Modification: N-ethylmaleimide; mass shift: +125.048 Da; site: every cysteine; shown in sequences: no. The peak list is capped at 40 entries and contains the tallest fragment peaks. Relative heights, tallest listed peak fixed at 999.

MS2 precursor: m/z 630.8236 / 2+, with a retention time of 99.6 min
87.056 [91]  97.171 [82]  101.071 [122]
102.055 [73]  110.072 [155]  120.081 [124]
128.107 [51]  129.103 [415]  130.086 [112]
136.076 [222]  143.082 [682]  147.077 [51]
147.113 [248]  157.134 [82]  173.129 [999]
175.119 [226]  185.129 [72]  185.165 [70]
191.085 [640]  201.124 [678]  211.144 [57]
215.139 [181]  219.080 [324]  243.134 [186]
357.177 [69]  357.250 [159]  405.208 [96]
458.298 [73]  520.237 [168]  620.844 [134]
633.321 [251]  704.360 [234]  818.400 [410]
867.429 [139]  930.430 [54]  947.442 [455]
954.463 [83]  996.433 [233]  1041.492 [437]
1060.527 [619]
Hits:
* TVIENALDTER [very strong]
Molecular formula: C52H89N15O21
Share of listed intensity explained: 51%
Cleavages seen: 8 of 10
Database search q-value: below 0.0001
Species: Drosophila melanogaster
Neutral mass: 1259.633 Da
Order taken from the database: T1-V2, T9-E10
Peak identities:
173.129: a_2
201.124: b_2
1060.527: y_9
947.442: y_8
818.400: y_7
633.321: y_5
704.360: y_6
175.119: y_1
243.134: int(IE)
215.139: int(IE-CO)
520.237: y_4
405.208: y_3
87.056: immonium N
157.134: int(AL-CO)
102.055: immonium E
185.129: int(AL)
357.177: int(IEN)

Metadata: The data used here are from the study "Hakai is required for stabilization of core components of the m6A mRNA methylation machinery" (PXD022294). Species sampled: Drosophila melanogaster. Recorded for this sample: strain: S2R+; material: cells; genotype: control knockdown (lacZ dsRNA). The protease used was trypsin. Instrument: Q Exactive Plus; fragmentation: HCD.